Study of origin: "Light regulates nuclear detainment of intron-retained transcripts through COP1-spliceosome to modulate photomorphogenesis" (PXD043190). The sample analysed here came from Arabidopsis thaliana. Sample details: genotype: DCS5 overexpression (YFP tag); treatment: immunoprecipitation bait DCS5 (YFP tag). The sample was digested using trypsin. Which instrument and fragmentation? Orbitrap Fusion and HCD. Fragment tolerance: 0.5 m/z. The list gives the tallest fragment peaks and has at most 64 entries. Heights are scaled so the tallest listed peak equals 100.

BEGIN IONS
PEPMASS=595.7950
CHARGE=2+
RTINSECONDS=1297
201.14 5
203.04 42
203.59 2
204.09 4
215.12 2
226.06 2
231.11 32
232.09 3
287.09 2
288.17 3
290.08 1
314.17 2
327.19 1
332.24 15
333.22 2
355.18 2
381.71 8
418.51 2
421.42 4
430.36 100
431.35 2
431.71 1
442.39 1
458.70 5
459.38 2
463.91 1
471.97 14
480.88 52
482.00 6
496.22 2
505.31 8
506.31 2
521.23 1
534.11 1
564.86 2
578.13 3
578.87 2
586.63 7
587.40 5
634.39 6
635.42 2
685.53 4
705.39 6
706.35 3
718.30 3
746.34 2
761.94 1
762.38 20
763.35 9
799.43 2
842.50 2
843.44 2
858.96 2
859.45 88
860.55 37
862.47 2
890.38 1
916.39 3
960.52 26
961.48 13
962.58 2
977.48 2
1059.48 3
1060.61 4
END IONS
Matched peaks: 505.31 y4 | 634.39 y5 | 705.39 y6 | 762.38 y7 | 381.71 y7^2+ | 859.45 y8 | 430.36 y8^2+ | 960.52 y9 | 480.88 y9^2+ | 1059.48 y10 | 231.11 b2 | 332.24 b3 | 471.97 y9-H2O^2+ | 203.04 a2 | 506.31 y4 iso1 | 635.42 y5 iso1 | 706.35 y6 iso1 | 763.35 y7 iso1 | 860.55 y8 iso1 | 961.48 y9 iso1
Best candidate: MVTPGAESKDR
Match confidence: 99%
Mods: none; Molecular formula: C48H83N15O18S; Theoretical neutral mass: 1189.5761 Da; Precursor mass error: -0.6 ppm; Bonds covered: 7 of 10; Termini: one end was not made by the enzyme